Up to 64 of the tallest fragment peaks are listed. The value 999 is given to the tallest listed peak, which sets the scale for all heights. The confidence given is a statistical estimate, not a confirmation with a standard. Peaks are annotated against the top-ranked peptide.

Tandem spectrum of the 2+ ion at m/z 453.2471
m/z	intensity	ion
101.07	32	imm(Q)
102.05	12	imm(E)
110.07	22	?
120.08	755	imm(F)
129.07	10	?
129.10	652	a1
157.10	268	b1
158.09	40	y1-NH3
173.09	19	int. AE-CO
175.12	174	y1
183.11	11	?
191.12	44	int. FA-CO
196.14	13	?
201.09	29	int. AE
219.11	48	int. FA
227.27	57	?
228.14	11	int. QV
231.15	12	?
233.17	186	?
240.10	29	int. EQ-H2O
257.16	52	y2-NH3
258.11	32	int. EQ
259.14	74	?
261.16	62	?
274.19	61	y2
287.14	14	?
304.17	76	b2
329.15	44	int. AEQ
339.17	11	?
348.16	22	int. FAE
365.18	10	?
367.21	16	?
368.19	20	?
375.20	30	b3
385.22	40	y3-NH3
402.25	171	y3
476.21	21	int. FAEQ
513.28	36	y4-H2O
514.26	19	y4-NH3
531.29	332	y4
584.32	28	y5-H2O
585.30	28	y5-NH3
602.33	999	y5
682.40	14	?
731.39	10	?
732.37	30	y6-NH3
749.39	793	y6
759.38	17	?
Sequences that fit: {"(+43.01)-LFAEQVR": 0.85, "anything else": 0.15}
Formula: C40H64N12O12
Matched intensity: 90%
Bonds covered: 6 of 6
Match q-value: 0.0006

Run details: The protein sample was treated with trypsin for digestion. The peptide ions were fragmented by HCD.